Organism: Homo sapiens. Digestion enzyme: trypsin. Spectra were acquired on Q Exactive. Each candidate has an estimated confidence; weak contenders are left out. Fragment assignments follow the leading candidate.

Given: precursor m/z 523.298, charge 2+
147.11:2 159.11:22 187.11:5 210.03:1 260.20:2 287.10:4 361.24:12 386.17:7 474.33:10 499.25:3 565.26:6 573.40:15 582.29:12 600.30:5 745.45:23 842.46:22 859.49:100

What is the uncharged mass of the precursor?
Computed: 1044.581 Da. Method: (m/z − 1.00728) × 2.

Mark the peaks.
y1 +K = 147.11, y2 +I = 260.20, y3 +T = 361.24, y4 +I = 474.33, y5 +V = 573.40, y7 +GD = 745.45, y8 +N = 859.49, b2 +SV = 187.11, y8-NH3 = 842.46, a2 = 159.11, int. NGD = 287.10, int. VNGD = 386.17

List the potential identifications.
{"SVNGDVITIK": "99%"}

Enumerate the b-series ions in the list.
b2.